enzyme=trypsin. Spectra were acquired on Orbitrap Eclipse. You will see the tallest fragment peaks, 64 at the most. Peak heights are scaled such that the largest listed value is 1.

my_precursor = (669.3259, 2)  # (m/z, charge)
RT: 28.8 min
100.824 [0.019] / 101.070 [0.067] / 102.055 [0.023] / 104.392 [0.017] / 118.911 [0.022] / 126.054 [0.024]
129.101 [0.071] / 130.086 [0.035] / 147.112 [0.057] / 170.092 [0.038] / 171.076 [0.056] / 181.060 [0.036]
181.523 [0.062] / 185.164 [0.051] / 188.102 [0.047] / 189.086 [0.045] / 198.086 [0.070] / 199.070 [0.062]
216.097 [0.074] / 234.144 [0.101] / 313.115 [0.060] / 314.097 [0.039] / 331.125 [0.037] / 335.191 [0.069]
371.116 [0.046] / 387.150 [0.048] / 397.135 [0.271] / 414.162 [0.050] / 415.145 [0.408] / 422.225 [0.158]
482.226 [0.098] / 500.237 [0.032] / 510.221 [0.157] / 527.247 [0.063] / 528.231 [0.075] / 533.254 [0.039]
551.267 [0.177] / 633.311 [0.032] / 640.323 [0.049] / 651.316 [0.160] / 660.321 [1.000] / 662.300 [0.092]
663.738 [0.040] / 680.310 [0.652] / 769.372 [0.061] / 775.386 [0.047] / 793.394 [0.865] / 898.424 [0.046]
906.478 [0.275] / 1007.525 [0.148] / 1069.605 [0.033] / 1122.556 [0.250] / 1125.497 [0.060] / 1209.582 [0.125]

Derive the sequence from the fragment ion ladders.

The precursor has m/z 669.3259 and charge 2+, which gives a neutral mass of 1336.637 Da.

y series from the C-terminal end, starting value H2O + H+ (19.018):
y1 147.112: +128.094 = K
y2 234.144: +87.032 = S
y3 335.191: +101.047 = T
y4 422.225: +87.034 = S
y5 551.267: +129.042 = E
y6 680.310: +129.043 = E
y7 793.394: +113.084 = L/I
y8 906.478: +113.084 = L/I
y9 1007.525: +101.047 = T
y10 1122.556: +115.031 = D
y11 1209.582: +87.026 = S
Delta mass, final y ion to intact peptide (MH+): 128.06 = Q

b series, N-terminal residue first, counted from a proton (1.007):
b2 216.097: +215.090 = tentatively N + T, or Q + S, order unknown
b3 331.125: +115.028 = D

QSDTLIEESTSK is the matched peptide, and its calculated mass is 1336.636 Da. The mass differences alone cannot distinguish L from I.

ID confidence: 0.99
Peak identities: prec-H2O++ (660.321), y7+ (793.394), y6+ (680.310), b4-NH3+ (415.145), y8+ (906.478), y10+ (1122.556), y5+ (551.267), y4+ (422.225), y9+ (1007.525), y11+ (1209.582), y2+ (234.144), y6-H2O+ (662.300), b5-NH3+ (528.231), b2+ (216.097), y1-H2O+ (129.101), b2-H2O+ (198.086), y3+ (335.191), a1+ (101.070), b5-H2O+ (527.247), b2-NH3+ (199.070), b7-H2O+ (769.372), b3-H2O+ (313.115), y1+ (147.112), int. ST-H2O (171.076), b4-H2O+ (414.162), b6-H2O+ (640.323), a2+ (188.102), y7-H2O+ (775.386), int. ST (189.086), y5-H2O+ (533.254), b3-NH3+ (314.097), b3+ (331.125), y1-NH3+ (130.086), E immonium (102.055)